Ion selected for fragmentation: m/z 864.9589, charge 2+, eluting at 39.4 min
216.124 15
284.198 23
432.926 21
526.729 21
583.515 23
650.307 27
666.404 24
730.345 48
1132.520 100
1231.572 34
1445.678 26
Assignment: VAILTVSDTVSAGAGPDR
Reliability: 0.60
Neutral mass: 1727.903 Da
Labelled peaks:
mz,ion
1132.520,y12
730.345,y8
1231.572,y13
284.198,b3

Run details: In terms of species, the sample is from Arabidopsis thaliana. Proteolytic enzyme: trypsin.